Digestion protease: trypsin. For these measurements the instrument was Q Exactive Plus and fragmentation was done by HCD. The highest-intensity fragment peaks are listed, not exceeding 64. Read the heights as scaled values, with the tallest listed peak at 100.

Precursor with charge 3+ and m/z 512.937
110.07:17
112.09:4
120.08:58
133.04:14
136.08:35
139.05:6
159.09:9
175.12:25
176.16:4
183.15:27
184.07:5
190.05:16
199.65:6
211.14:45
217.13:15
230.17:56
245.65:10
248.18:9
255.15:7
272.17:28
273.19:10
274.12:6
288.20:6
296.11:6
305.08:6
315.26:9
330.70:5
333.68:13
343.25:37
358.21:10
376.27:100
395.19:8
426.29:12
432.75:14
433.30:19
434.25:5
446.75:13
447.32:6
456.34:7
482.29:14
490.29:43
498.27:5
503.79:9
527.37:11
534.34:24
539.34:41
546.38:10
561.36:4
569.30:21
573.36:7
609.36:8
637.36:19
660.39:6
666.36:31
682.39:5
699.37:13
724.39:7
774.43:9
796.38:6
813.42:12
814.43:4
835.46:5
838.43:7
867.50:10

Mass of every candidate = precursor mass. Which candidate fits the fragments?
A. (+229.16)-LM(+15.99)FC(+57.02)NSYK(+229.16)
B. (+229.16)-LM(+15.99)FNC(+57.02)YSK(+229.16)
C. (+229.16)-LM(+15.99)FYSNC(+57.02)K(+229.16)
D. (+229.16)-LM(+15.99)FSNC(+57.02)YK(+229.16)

The answer is D. Totals of matched b and y ions: 5 for A, 4 for B, 4 for C and 8 for D.

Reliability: near certain
Labelled peaks:
376.27 y1
120.08 imm(F)
230.17 cleaved tag
490.29 b2
539.34 y2
343.25 b1
136.08 imm(Y)
637.36 b3
133.04 imm(C(cam))
699.37 y3
426.29 b2-CH4SO
774.43 b5-CH4SO
315.26 a1
609.36 a3
724.39 b4
838.43 b5
573.36 b3-CH4SO
660.39 b4-CH4SO
796.38 y4-NH3